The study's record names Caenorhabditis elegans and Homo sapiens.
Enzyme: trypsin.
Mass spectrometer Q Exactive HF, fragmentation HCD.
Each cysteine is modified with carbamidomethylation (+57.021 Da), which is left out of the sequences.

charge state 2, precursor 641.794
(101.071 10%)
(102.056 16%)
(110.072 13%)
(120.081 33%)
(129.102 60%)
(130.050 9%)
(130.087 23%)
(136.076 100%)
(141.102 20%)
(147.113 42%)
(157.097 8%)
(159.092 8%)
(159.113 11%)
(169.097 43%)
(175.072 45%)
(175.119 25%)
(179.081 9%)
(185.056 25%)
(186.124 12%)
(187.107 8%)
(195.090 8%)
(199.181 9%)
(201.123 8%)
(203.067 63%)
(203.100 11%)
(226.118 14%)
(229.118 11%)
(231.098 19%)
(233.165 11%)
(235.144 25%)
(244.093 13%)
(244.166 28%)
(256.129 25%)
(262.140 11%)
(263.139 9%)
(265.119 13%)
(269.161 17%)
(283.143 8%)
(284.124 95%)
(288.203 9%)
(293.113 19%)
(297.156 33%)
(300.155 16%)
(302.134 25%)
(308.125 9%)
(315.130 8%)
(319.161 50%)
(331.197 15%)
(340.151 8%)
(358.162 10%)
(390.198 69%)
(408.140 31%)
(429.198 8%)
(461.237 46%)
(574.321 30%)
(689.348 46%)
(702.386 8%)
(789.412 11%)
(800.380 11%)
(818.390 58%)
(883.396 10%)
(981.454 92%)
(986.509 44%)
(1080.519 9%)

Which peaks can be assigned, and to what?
{"y1 +K": 147.113, "y2 +D": 262.140, "y3 +G": 319.161, "y4 +A": 390.198, "y5 +A": 461.237, "y6 +L": 574.321, "y7 +D": 689.348, "y8 +E": 818.390, "y9 +Y": 981.454, "y10 +V": 1080.519, "b2 +DS": 203.067, "b3 +V": 302.134, "y1-H2O": 129.102, "y1-NH3": 130.087, "y8-H2O": 800.380, "b2-H2O": 185.056, "b3-H2O": 284.124, "a2": 175.072, "int. SV-CO": 159.113, "int. SV-H2O": 169.097, "int. SV": 187.107, "int. DL-CO": 201.123, "int. DL": 229.118, "int. VY-CO": 235.144, "int. AGD": 244.093, "int. VY": 263.139, "int. YE-CO": 265.119, "int. YE": 293.113, "int. DLA": 300.155, "int. AAGD": 315.130, "int. EDL-H2O": 340.151, "int. EDL": 358.162, "int. YED": 408.140, "int. EDLA": 429.198, "immonium E": 102.056, "immonium Y": 136.076}

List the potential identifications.
- DSVYEDLAAGDK [99%]

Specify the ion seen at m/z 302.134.
m/z 302.134 is labelled b3, which refers to the first 3 residues (DSV), charge 1+.

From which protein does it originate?
Variable outer membrane protein (CELE_F10C1.3, Q19288, Caenorhabditis elegans), residues 33 to 44 (shared; other genes: 1).